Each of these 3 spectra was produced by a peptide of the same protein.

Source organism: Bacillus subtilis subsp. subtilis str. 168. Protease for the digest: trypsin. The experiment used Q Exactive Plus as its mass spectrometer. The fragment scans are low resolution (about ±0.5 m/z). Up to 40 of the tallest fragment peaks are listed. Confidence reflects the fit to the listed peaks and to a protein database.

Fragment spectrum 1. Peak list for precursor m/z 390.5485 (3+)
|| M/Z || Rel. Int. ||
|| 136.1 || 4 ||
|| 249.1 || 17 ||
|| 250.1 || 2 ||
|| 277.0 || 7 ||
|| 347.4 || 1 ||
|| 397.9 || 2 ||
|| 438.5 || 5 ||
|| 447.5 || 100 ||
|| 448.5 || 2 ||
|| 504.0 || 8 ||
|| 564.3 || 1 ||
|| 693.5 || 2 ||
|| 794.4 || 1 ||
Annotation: 564.3 is y4; 693.5 is y5; 794.4 is y6; 447.5 is y7++; 504.0 is y8++; 277.0 is b2; 438.5 is y7-H2O++; 249.1 is a2
Interpretation: YIVTEFNKR
Certainty: 99%

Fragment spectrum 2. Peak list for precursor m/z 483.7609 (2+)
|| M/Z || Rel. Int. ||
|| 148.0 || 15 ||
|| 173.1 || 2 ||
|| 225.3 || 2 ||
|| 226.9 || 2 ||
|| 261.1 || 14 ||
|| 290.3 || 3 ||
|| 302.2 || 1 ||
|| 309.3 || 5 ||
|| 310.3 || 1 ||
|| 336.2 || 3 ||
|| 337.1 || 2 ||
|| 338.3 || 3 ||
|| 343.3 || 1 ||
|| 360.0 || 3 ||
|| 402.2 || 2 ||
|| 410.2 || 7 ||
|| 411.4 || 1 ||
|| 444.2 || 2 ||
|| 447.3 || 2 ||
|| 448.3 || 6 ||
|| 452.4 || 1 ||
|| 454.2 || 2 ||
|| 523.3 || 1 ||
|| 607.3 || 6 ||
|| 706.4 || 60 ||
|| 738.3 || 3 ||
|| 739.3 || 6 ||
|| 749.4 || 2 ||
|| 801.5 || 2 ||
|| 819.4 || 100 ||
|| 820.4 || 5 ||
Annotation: 148.0 is y1; 261.1 is y2; 360.0 is y3; 739.3 is y6; 444.2 is b4; 607.3 is b5; 706.4 is b6; 819.4 is b7; 410.2 is b7++; 801.5 is b7-H2O
Interpretation: KVDTYVIE
Certainty: 99%

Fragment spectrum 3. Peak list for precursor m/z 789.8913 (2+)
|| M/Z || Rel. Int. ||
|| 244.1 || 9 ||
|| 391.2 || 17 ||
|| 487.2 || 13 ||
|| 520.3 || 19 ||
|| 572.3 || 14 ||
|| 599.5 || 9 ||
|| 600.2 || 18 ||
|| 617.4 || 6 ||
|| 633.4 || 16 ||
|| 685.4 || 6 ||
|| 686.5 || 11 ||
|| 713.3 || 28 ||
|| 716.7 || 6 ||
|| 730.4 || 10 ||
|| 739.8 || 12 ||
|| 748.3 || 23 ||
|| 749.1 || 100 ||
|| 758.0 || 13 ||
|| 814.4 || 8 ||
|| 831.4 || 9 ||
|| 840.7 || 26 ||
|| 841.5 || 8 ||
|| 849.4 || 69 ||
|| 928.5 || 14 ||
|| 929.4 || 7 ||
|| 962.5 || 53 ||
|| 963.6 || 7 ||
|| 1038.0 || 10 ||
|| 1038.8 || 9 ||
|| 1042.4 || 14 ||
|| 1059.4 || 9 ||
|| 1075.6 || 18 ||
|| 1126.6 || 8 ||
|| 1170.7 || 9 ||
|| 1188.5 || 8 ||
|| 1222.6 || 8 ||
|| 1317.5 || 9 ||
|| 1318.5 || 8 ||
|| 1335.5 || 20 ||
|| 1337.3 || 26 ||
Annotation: 244.1 is y2; 391.2 is y3; 520.3 is y4; 633.4 is y5; 748.3 is y6; 849.4 is y7; 962.5 is y8; 1075.6 is y9; 1222.6 is y10; 617.4 is b5; 730.4 is b6; 831.4 is b7; 1059.4 is b9; 1188.5 is b10; 1335.5 is b11; 487.2 is b4-NH3; 600.2 is b5-NH3; 713.3 is b6-NH3; 814.4 is b7-NH3; 928.5 is b8-H2O; 1317.5 is b11-H2O; 963.6 is y8 isotope
Interpretation: QIDM[Oxidation]IITDIEM[Oxidation]PK
Certainty: 99%

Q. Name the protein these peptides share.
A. Chemotaxis protein CheV (cheV, P37599).

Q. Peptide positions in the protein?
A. YIVTEFNKR (87-95), QIDMIITDIEMPK (228-240), KVDTYVIE (296-303).

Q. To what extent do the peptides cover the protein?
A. 30 of the 303 residues, or 10%.